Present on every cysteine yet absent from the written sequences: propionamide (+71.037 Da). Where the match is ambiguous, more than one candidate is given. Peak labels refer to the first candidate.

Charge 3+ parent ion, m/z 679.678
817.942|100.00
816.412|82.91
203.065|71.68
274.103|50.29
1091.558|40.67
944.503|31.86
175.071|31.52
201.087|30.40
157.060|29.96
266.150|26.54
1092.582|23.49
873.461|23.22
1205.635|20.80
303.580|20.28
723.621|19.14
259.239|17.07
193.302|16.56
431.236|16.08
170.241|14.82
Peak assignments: y7 at 816.412; y8 at 944.503; y14^2+ at 817.942; b2 at 203.065; b3 at 274.103; y15-18^2+ at 873.461; a2 at 175.071; internal AE at 201.087
Potential peptides: {"SDAEPSVFLFKPSDEQLK": "highly likely, 90%"}
Formula: C92H141N21O31
Share of listed intensity explained: 63%
Backbone bonds with an ion: 5 of 17
Protein: IGK protein (IGK, Q05B55)
Protein positions: 134-151
Organism: Bos taurus
Neutral mass: 2036.012 Da

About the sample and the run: This sample is of Bos taurus origin. Sample details: strain: German Holstein; material: kidney cortex and medulla; medium: total mixed ration, 15% crude protein. The peptides result from digestion with trypsin. Mass spectrometer used: Q Exactive HF.